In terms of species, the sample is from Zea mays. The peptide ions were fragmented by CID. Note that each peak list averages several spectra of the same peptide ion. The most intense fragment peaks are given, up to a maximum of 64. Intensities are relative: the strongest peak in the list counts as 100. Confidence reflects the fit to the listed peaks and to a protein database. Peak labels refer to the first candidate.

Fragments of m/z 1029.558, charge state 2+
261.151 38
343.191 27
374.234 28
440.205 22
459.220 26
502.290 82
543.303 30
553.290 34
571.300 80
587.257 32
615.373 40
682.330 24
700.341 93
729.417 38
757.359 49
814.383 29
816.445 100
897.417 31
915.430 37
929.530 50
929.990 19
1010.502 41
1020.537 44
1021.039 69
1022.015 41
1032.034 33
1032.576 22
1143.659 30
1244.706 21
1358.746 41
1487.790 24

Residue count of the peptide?
Its length is 22 residues.

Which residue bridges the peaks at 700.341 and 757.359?
They sit 57.018 apart, and that matches glycine (G) (residue mass 57.021).

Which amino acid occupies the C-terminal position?
It is lysine (K).

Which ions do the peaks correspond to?
y3 = 261.15, b4 = 343.19, y4 = 374.23, b5-H2O = 440.21, y6 = 502.29, a6 = 543.30, b6-H2O = 553.29, b6 = 571.30, y7 = 615.37, b7-H2O = 682.33, b7 = 700.34, y8 = 729.42, b8 = 757.36, b9 = 814.38, y9 = 816.45, b10-H2O = 897.42, b10 = 915.43, y10 = 929.53, b11-H2O = 1010.50, p-H2O(2+) = 1020.54, p-NH3(2+) = 1021.04, y12 = 1143.66, y13 = 1244.71, y15 = 1358.75, y16 = 1487.79

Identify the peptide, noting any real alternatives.
1. LSAADIEGGTITLSNIGAIGGK (confident)

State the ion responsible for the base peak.
The ion observed at m/z 816.445 is y9. It represents the last 9 residues (SNIGAIGGK), charge 1+.

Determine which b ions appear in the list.
b4, b6, b7, b8, b9 and b10.

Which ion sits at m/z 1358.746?
The peak at m/z 1358.746 is y15: the last 15 residues (GGTITLSNIGAIGGK), charge 1+.